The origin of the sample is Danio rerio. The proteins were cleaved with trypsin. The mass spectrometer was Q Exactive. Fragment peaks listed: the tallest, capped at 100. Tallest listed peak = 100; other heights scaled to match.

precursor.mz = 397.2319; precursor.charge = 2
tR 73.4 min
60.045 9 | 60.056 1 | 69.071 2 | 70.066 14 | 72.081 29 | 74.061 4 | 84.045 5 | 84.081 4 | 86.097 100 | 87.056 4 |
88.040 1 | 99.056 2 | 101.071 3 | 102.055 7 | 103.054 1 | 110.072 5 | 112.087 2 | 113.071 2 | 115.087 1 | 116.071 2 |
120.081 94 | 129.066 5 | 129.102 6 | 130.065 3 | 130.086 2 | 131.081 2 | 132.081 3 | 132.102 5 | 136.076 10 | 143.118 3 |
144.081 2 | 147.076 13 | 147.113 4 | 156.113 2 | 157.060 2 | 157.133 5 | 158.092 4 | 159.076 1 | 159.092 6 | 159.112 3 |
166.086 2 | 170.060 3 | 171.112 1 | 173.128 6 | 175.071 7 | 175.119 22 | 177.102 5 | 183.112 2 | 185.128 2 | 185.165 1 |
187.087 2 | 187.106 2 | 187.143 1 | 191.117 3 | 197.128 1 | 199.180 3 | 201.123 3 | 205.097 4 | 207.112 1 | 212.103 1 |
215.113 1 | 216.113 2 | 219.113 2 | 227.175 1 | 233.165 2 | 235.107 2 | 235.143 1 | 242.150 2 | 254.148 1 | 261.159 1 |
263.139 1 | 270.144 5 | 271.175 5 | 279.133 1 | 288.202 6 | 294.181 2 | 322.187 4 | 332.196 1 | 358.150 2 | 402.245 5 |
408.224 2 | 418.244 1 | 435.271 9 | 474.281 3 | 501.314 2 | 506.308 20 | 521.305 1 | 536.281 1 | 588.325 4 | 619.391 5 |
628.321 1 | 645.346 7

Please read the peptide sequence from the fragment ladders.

From precursor m/z 397.2319 and charge 2+, the neutral mass comes to 792.449 Da.

y series read C-terminus first; origin at water plus a proton (19.018):
y1 175.119: +156.101 = R
y2 288.202: +113.083 = L/I
y3 435.271: +147.069 = F
y4 506.308: +71.037 = A
y5 619.391: +113.083 = L/I
Step from the final y ion to the whole peptide (MH+): 174.07 = tentatively S + S

These steps get as far as <gap 174.07>LAFLR, leaving the gaps open. Leu and Ile weigh the same, so both are written L.

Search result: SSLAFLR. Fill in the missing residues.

174.07 = SS (calculated 174.064)
Whole peptide: calculated 792.449 Da, measured 792.449.

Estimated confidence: near certain, 98%
Marked peaks: a1 at 60.045, imm. L/I at 86.097, imm. R-NH3 at 112.087, imm. F at 120.081, a2 at 147.076, b2-H2O at 157.060, LA-CO internal at 157.133, y1-NH3 at 158.092, SL-CO internal at 173.128, b2 at 175.071, y1 at 175.119, SL-H2O internal at 183.112, LA internal at 185.128, AF-CO internal at 191.117, SL internal at 201.123, AF internal at 219.113, FL-CO internal at 233.165, FL internal at 261.159, b3-H2O at 270.144, y2-NH3 at 271.175, y2 at 288.202, LAF internal at 332.196, y3-NH3 at 418.244, y3 at 435.271, y4 at 506.308, y5 at 619.391